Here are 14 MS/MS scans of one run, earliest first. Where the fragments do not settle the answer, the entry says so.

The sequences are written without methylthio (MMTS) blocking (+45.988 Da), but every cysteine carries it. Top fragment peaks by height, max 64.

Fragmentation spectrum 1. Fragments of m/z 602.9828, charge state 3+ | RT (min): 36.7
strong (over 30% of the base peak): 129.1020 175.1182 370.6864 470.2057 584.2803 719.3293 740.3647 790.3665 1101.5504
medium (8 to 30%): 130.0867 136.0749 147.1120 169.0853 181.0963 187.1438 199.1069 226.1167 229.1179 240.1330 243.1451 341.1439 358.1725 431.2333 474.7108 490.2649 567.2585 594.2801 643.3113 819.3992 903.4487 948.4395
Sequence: KATNKYPTIANDNTQK (prob. 90%)
Modified residues: none; Explained intensity: 38%; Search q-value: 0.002
Interpreted peaks:
m/z 147.11: y1
m/z 490.26: y4
m/z 719.33: y6
m/z 790.37: y7
m/z 903.45: y8
m/z 1101.55: y10
m/z 129.10: y1-H2O
m/z 130.09: y1-NH3
m/z 136.07: Y immonium

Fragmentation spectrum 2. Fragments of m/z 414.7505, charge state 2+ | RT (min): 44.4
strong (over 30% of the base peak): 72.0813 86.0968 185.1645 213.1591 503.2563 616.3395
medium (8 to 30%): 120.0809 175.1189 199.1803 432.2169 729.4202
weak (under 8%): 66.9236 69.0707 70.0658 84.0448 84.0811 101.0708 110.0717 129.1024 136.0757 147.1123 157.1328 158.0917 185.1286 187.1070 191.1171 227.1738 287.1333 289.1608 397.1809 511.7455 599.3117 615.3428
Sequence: VLIAQER (prob. 99%)
Modified residues: none; Explained intensity: 90%; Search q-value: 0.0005
Interpreted peaks:
m/z 175.12: y1
m/z 432.22: y3
m/z 503.26: y4
m/z 616.34: y5
m/z 729.42: y6
m/z 213.16: b2
m/z 158.09: y1-NH3
m/z 287.13: y2-NH3
m/z 599.31: y5-NH3
m/z 185.16: a2
m/z 157.13: int IA-CO
m/z 185.13: int IA
m/z 199.18: int LI-CO
m/z 227.17: int LI
m/z 72.08: V immonium
m/z 84.04: E-H2O immonium
m/z 86.10: L/I immonium
m/z 101.07: Q immonium

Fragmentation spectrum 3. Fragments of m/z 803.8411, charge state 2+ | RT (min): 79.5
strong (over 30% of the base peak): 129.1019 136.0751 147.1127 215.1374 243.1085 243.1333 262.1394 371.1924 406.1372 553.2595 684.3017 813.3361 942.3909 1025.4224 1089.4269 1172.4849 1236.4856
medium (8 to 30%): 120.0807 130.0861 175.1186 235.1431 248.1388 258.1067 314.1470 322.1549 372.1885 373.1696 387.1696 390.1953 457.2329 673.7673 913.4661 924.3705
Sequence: IEQFM[+15.9949]EEMYQDK (prob. 99%)
Modified residues: oxidation on M5; Explained intensity: 81%; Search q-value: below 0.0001
Interpreted peaks:
m/z 147.11: y1
m/z 262.14: y2
m/z 390.20: y3
m/z 553.26: y4
m/z 684.30: y5
m/z 813.34: y6
m/z 942.39: y7
m/z 1089.43: y8
m/z 1236.49: y9
m/z 243.13: b2
m/z 371.19: b3
m/z 129.10: y1-H2O
m/z 130.09: y1-NH3
m/z 372.19: y3-H2O
m/z 373.17: y3-NH3
m/z 924.37: y7-H2O
m/z 1025.42: y8-CH4SO
m/z 1172.48: y9-CH4SO
m/z 673.77: y10-H2O++
m/z 215.14: a2
m/z 258.11: int EQ
m/z 120.08: F immonium
m/z 136.08: Y immonium

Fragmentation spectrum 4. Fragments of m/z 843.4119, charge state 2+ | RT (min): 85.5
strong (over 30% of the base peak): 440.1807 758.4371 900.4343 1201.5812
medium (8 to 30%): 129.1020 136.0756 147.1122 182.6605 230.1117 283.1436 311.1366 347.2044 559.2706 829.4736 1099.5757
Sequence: FYEFAKPNDENALK (prob. 90%)
Modified residues: none; Explained intensity: 61%; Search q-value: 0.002
Interpreted peaks:
m/z 147.11: y1
m/z 900.43: y8
m/z 1099.58: y10
m/z 311.14: b2
m/z 440.18: b3
m/z 129.10: y1-H2O
m/z 283.14: a2
m/z 347.20: int FAK
m/z 136.08: Y immonium

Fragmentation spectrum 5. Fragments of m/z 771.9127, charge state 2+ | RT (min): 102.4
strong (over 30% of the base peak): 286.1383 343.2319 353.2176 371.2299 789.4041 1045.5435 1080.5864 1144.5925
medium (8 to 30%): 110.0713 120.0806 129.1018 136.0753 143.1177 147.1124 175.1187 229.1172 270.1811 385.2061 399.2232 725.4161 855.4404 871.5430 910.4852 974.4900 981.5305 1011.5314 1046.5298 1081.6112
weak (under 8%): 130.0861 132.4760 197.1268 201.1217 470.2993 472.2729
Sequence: LDGIVANAGM[+15.9949]LEPVK (prob. 99%)
Modified residues: oxidation on M10; Explained intensity: 64%; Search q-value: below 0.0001
Interpreted peaks:
m/z 147.11: y1
m/z 343.23: y3
m/z 472.27: y4
m/z 789.40: y7
m/z 974.49: y9
m/z 1045.54: y10
m/z 1144.59: y11
m/z 229.12: b2
m/z 286.14: b3
m/z 399.22: b4
m/z 129.10: y1-H2O
m/z 130.09: y1-NH3
m/z 725.42: y7-CH4SO
m/z 981.53: y10-CH4SO
m/z 201.12: a2
m/z 371.23: a4
m/z 197.13: int PV
m/z 270.18: int GIV
m/z 385.21: int DGIV

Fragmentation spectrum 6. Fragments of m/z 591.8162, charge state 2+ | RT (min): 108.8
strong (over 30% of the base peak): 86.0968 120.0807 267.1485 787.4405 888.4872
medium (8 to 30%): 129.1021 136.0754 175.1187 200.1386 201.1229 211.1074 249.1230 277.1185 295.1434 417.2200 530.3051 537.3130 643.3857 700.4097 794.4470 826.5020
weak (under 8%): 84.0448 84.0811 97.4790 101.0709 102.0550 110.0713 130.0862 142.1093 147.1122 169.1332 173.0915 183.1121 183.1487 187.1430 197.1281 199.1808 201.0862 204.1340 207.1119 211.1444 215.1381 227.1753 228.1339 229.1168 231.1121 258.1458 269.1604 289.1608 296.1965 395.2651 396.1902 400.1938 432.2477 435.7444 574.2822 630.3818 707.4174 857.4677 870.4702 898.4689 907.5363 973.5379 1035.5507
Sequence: FFTSGLLQNR (prob. 99%)
Modified residues: none; Explained intensity: 64%; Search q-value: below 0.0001
Interpreted peaks:
m/z 175.12: y1
m/z 289.16: y2
m/z 417.22: y3
m/z 530.31: y4
m/z 643.39: y5
m/z 700.41: y6
m/z 787.44: y7
m/z 888.49: y8
m/z 1035.55: y9
m/z 295.14: b2
m/z 396.19: b3
m/z 400.19: y3-NH3
m/z 870.47: y8-H2O
m/z 435.74: y8-H2O++
m/z 267.15: a2
m/z 199.18: int LL-CO
m/z 227.18: int LL
m/z 231.11: int FT-H2O
m/z 249.12: int FT
m/z 258.15: int SGL
m/z 84.04: Q-NH3 immonium
m/z 86.10: L/I immonium
m/z 101.07: Q immonium
m/z 120.08: F immonium

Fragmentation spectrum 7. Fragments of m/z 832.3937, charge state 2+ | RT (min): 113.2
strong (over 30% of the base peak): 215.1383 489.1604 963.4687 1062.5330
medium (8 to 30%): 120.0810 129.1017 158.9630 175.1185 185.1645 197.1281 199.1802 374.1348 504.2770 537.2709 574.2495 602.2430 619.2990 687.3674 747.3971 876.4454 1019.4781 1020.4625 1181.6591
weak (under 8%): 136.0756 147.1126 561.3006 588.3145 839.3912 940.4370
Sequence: [-17.0265]-QFDDLVSEKDEISR (prob. 99%)
Modified residues: cyclisation to pyroglutamate on the N-terminus; Explained intensity: 62%; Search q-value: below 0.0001
Interpreted peaks:
m/z 175.12: y1
m/z 504.28: y4
m/z 619.30: y5
m/z 747.40: y6
m/z 876.45: y7
m/z 963.47: y8
m/z 1062.53: y9
m/z 588.31: y10++
m/z 374.13: b3
m/z 489.16: b4
m/z 602.24: b5
m/z 574.25: a5
m/z 120.08: F immonium

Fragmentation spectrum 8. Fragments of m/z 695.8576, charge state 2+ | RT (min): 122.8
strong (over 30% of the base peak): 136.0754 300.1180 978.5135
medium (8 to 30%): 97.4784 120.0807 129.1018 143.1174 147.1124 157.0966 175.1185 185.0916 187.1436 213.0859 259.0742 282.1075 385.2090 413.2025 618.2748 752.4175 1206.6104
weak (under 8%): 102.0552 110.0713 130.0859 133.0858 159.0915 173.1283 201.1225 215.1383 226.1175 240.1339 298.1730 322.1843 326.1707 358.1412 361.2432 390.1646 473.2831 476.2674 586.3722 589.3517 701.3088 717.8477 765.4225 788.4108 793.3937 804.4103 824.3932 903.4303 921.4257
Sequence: SPDLPEYLDTIK (prob. 99%)
Modified residues: none; Explained intensity: 74%; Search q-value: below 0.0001
Interpreted peaks:
m/z 147.11: y1
m/z 361.24: y3
m/z 476.27: y4
m/z 589.35: y5
m/z 752.42: y6
m/z 978.51: y8
m/z 185.09: b2
m/z 300.12: b3
m/z 413.20: b4
m/z 129.10: y1-H2O
m/z 130.09: y1-NH3
m/z 282.11: b3-H2O
m/z 157.10: a2
m/z 385.21: a4
m/z 187.14: int TI-CO
m/z 213.09: int PD
m/z 215.14: int TI
m/z 326.17: int PDL
m/z 390.16: int PEY
m/z 618.27: int PEYLD
m/z 102.06: E immonium
m/z 136.08: Y immonium

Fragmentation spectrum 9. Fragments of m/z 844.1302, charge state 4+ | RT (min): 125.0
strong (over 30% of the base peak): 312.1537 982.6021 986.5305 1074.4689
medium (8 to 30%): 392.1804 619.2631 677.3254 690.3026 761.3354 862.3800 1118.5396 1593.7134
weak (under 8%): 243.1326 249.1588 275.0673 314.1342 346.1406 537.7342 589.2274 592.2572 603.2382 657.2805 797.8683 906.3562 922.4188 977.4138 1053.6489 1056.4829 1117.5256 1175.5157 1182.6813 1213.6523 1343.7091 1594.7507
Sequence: IGPFADASYKEGEVEPVDMYTPDTAADEEAR (prob. 90%)
Modified residues: none; Explained intensity: 45%; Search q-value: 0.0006
Interpreted peaks:
m/z 619.26: y5
m/z 690.30: y6
m/z 761.34: y7
m/z 862.38: y8
m/z 977.41: y9
m/z 1074.47: y10
m/z 537.73: y10++
m/z 1175.52: y11
m/z 922.42: b9
m/z 1593.71: b15
m/z 312.15: int PVD
m/z 314.13: int TPD
m/z 346.14: int VDM

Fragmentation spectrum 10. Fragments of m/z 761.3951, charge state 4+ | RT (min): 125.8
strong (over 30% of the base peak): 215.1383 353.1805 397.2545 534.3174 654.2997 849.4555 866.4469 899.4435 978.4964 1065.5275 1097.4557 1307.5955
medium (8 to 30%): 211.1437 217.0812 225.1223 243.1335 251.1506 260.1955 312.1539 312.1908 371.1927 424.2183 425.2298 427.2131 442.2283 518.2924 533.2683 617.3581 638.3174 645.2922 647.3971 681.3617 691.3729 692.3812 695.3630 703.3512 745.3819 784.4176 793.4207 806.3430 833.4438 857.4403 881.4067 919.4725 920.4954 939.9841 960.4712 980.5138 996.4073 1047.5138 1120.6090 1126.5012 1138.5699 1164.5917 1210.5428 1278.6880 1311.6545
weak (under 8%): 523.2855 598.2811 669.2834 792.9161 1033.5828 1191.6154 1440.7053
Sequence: EIQAVKDDPAAHITLEFVSESDIHHLK (prob. 99%)
Modified residues: none; Explained intensity: 59%; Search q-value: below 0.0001
Interpreted peaks:
m/z 260.20: y2
m/z 397.25: y3
m/z 534.32: y4
m/z 647.40: y5
m/z 849.46: y7
m/z 425.23: y7++
m/z 978.50: y8
m/z 1065.53: y9
m/z 533.27: y9++
m/z 1164.59: y10
m/z 1311.65: y11
m/z 1440.71: y12
m/z 243.13: b2
m/z 371.19: b3
m/z 442.23: b4
m/z 784.42: b7
m/z 899.44: b8
m/z 1138.57: b11
m/z 638.32: b12++
m/z 745.38: b14++
m/z 866.45: b16++
m/z 939.98: b17++
m/z 1047.51: y9-H2O
m/z 225.12: b2-H2O
m/z 353.18: b3-H2O
m/z 424.22: b4-H2O
m/z 523.29: b5-H2O
m/z 792.92: b15-H2O++
m/z 857.44: b16-H2O++
m/z 980.51: b18-H2O++
m/z 215.14: a2
m/z 217.08: int SE
m/z 251.15: int HI

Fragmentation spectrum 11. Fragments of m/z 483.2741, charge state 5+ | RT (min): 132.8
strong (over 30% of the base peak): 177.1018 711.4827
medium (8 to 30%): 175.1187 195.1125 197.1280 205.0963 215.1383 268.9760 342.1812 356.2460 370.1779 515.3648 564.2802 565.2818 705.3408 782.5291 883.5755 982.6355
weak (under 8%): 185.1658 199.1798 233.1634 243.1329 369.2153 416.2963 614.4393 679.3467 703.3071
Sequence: GFEIIDALHEHPAVTAPVVLKR (prob. 90%)
Modified residues: none; Explained intensity: 68%; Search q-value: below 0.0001
Interpreted peaks:
m/z 175.12: y1
m/z 416.30: y3
m/z 515.36: y4
m/z 614.44: y5
m/z 711.48: y6
m/z 356.25: y6++
m/z 782.53: y7
m/z 883.58: y8
m/z 982.64: y9
m/z 205.10: b2
m/z 177.10: a2
m/z 197.13: int PV
m/z 215.14: int EI-CO
m/z 243.13: int EI

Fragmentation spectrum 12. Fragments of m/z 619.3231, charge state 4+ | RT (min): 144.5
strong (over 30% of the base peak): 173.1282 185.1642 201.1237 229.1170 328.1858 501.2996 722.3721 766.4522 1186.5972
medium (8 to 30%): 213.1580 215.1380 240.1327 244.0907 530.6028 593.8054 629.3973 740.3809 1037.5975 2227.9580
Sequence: LVDLIGEGAYGTVCSAIHKPSGIK (prob. 90%)
Modified residues: only the fixed ones; Explained intensity: 86%; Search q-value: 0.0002
Interpreted peaks:
m/z 501.30: y5
m/z 629.40: y6
m/z 766.45: y7
m/z 1037.60: y10
m/z 1186.60: y11
m/z 593.81: y11++
m/z 722.37: y14++
m/z 213.16: b2
m/z 328.19: b3
m/z 185.16: a2
m/z 173.13: int TV-CO
m/z 201.12: int TV
m/z 229.12: int DL
m/z 244.09: int GEG

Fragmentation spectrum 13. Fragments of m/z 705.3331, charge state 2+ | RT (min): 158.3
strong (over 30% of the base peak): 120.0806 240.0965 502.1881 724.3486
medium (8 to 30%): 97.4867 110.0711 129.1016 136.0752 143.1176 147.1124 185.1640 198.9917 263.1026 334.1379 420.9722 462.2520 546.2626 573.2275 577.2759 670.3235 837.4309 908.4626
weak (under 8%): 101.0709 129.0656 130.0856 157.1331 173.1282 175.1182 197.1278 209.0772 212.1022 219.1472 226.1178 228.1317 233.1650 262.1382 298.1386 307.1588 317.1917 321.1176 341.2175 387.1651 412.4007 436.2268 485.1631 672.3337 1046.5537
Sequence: [-17.0265]-QQFDAIFDSLDK (prob. 99%)
Modified residues: cyclisation to pyroglutamate on the N-terminus; Explained intensity: 64%; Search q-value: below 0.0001
Interpreted peaks:
m/z 147.11: y1
m/z 262.14: y2
m/z 462.25: y4
m/z 577.28: y5
m/z 724.35: y6
m/z 837.43: y7
m/z 908.46: y8
m/z 240.10: b2
m/z 387.17: b3
m/z 502.19: b4
m/z 573.23: b5
m/z 129.10: y1-H2O
m/z 130.09: y1-NH3
m/z 485.16: b4-NH3
m/z 212.10: a2
m/z 263.10: int FD
m/z 334.14: int FDA
m/z 101.07: Q immonium
m/z 120.08: F immonium

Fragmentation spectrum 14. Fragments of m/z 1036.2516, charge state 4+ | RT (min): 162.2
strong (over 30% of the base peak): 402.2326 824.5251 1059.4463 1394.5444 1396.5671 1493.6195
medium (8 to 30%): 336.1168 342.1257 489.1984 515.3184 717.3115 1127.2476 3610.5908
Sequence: KADEEEDLEYGDVPDEFLDPLMYTIM[+15.9949]KDPVILPASK (prob. 30%) / KADEEEDLEYGDVPDEFLDPLM[+15.9949]YTIMKDPVILPASK (prob. 30%) / another sequence or form (prob. 40%)
Interpreted peaks, taking the likeliest candidate:
m/z 402.23: y4
m/z 515.32: y5
m/z 824.53: y8
m/z 1059.45: b9
m/z 1394.54: b12
m/z 1493.62: b13
m/z 3610.59: b31-NH3
m/z 336.12: int YGD
m/z 342.13: int PDE
m/z 489.20: int PDEF
m/z 717.31: int PDEFLD

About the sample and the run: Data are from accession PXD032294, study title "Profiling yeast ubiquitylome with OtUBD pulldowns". Species of origin: Saccharomyces cerevisiae. The sample: material: whole cell lysate, affinity pulldown eluate; medium: YPD; time: mid-exponential phase. The digest was prepared with trypsin. The mass spectrometer used for acquisition was Q Exactive.